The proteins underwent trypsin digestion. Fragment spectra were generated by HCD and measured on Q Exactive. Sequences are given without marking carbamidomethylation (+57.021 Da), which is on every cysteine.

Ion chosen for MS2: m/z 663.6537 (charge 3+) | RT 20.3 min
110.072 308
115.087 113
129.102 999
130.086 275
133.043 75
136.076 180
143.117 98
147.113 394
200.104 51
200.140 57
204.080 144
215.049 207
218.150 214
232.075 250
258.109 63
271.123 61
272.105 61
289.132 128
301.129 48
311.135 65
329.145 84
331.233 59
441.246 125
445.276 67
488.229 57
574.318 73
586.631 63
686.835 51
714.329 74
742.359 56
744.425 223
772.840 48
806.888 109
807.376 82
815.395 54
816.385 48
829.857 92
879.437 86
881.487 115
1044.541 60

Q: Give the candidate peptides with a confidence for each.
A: ACKQEAQEYHGIENLAK
Assignment confidence: very strong

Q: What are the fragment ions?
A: 110.07 [immonium H]; 129.10 [y1-H2O]; 130.09 [y1-NH3]; 133.04 [immonium C(cam)]; 136.08 [immonium Y]; 147.11 [y1]; 200.10 [int. AQ]; 200.14 [y2-H2O]; 204.08 [a2]; 218.15 [y2]; 232.08 [b2]; 258.11 [int. QE]; 289.13 [int. CK]; 301.13 [int. YH]; 311.14 [int. QEA-H2O]; 329.15 [int. QEA]; 331.23 [y3]; 441.25 [y8++]; 445.28 [y4]; 488.23 [b4]; 574.32 [y5]; 586.63 [y15+++]; 686.84 [y12++]; 742.36 [y13-H2O++]; 744.43 [y7]; 772.84 [b13++]; 806.89 [y14-NH3++]; 815.40 [y14++]; 829.86 [b14++]; 879.44 [y15++]; 881.49 [y8]; 1044.54 [y9]